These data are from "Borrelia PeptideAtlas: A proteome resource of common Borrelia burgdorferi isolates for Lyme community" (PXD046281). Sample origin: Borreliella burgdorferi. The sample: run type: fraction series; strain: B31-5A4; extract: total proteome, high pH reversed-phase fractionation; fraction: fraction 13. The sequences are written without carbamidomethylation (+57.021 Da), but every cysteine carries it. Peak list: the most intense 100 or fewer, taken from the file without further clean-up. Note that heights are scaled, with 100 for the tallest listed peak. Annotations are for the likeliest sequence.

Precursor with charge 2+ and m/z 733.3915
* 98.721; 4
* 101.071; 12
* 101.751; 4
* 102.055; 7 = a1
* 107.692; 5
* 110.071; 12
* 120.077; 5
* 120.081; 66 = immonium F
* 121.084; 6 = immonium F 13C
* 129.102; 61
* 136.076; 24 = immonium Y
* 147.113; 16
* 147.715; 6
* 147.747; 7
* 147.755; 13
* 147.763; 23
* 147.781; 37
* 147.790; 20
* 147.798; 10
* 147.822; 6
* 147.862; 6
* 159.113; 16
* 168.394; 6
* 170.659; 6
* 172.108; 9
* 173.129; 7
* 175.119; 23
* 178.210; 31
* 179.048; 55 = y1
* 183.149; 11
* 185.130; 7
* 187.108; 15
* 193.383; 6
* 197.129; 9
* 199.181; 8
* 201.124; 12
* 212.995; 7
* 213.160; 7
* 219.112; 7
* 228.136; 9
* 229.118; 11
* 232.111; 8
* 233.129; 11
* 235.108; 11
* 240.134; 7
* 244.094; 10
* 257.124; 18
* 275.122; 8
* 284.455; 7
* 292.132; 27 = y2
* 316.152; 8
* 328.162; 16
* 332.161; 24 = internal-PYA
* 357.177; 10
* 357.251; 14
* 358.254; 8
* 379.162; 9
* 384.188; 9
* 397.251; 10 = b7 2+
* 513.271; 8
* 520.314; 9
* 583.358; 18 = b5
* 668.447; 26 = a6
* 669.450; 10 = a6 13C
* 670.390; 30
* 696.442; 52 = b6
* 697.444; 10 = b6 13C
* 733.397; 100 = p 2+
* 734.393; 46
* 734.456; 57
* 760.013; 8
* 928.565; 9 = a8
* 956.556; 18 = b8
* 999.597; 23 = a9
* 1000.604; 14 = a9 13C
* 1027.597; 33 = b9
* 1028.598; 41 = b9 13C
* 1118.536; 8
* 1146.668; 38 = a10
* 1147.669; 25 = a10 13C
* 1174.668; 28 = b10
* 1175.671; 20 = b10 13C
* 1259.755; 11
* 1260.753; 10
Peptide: ERLLAIPYAFLC
Certainty: fairly high
PTMs: only the fixed ones
Matched intensity: 46%
Bond coverage: 7 of 11
Stretches of unproven order: E1-A5